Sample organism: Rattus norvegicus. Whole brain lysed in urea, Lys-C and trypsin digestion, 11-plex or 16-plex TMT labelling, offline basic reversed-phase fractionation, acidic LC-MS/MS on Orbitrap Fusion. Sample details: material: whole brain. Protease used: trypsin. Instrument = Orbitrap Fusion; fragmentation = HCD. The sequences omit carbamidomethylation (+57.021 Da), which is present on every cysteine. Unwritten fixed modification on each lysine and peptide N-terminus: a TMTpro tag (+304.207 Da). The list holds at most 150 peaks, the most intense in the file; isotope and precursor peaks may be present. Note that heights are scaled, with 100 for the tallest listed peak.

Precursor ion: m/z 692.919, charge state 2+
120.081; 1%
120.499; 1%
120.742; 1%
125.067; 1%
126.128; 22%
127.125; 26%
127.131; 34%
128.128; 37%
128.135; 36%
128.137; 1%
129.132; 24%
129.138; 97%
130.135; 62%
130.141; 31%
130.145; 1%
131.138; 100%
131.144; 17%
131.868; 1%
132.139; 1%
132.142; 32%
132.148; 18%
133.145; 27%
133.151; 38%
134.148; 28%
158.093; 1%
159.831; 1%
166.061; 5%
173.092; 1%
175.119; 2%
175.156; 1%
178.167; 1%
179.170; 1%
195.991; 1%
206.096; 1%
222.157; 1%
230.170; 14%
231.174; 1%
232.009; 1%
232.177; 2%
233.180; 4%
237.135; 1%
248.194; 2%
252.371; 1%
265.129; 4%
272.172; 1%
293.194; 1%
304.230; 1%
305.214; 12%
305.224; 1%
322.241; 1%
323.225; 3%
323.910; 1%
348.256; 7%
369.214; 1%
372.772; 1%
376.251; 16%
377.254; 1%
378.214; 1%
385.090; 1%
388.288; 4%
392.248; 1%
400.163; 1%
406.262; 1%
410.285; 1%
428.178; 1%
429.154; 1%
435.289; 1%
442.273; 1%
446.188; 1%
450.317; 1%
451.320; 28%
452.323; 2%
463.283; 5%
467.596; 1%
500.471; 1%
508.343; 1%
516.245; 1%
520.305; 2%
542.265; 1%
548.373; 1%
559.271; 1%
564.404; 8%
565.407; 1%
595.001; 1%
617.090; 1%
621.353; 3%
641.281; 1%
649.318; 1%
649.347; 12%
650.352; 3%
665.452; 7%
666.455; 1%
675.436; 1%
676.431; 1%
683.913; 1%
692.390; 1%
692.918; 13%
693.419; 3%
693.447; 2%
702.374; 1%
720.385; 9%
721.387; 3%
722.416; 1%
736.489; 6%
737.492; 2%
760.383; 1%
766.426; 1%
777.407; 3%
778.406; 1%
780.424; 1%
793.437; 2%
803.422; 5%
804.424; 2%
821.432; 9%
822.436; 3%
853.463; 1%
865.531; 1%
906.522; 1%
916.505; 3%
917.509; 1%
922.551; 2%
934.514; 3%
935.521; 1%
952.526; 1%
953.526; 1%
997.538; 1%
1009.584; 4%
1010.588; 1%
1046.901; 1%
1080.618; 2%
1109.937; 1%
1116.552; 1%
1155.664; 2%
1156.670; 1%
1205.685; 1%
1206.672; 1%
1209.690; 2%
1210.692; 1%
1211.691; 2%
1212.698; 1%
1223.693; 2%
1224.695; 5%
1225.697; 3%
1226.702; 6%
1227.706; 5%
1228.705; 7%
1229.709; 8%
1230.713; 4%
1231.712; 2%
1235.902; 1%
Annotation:
  131.138 reporter
  129.138 reporter
  130.135 reporter
  133.151 reporter
  128.128 reporter
  128.135 reporter
  127.131 reporter
  132.142 reporter
  130.141 reporter
  451.320 y1
  134.148 reporter
  133.145 reporter
  127.125 reporter
  129.132 reporter
  126.128 reporter
  132.148 reporter
  131.144 reporter
  376.251 b1
  692.918 p++
  649.347 b4
  305.214 intact tag
  720.385 b5
  821.432 b6
  564.404 y2
  665.452 y3
  348.256 a1
  736.489 y4
  803.422 b6-H2O
  463.283 b2
  1009.584 y7
  650.352 b4 isotope
  621.353 a4
  934.514 b7
  693.419 p++ isotope
  822.436 b6 isotope
  916.505 b7-H2O
  721.387 b5 isotope
  520.305 b3
  922.551 y6
  452.323 y1 isotope
  737.492 y4 isotope
  804.424 b6-H2O isotope
  793.437 a6
  1010.588 y7 isotope
  377.254 b1 isotope
  435.289 a2
  666.455 y3 isotope
  692.390 a5
  683.913 p-H2O++
  128.137 reporter
  906.522 a7
  702.374 b5-H2O
  935.521 b7 isotope
  565.407 y2 isotope
  917.509 b7-H2O isotope
  132.139 reporter
  865.531 y5
  130.145 reporter
  173.092 internal AT
Matches: {"ASGEATLK": "high"}
Modifications: only the fixed ones | Formula: C48[13C]14H107N11[15N]4O19 | Theoretical neutral mass: 1383.8219 Da | Intensity explained: 85% | Backbone bonds with an ion: 7 of 7 | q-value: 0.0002